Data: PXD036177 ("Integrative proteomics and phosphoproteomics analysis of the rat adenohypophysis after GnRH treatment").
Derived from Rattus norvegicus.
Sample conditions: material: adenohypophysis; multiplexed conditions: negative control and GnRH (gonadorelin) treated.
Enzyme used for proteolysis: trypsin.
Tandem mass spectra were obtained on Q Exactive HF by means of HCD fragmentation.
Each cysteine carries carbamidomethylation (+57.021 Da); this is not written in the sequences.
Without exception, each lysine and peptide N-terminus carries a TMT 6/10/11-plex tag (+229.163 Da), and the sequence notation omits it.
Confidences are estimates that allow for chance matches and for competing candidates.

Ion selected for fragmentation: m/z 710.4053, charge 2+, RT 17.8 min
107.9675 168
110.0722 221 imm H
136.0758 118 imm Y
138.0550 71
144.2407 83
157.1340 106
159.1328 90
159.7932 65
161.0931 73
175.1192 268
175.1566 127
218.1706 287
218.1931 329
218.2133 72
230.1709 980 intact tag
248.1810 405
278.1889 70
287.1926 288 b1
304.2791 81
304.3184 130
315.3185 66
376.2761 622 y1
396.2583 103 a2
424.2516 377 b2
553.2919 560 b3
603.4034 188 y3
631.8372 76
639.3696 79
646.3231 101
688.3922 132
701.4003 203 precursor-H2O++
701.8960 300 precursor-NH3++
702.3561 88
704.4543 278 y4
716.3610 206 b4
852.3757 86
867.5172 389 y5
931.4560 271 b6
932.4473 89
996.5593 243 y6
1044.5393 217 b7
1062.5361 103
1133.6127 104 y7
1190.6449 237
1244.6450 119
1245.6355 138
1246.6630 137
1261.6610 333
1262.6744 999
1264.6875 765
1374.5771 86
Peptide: GHEYTNIK
Conf.: confident
Modified residues: only the fixed ones | Share of listed intensity explained: 48% | Protein match: Tyrosine-protein phosphatase non-receptor type 11 (Ptpn11, P41499) | Organism: Rattus norvegicus | Neutral mass: 1418.796 Da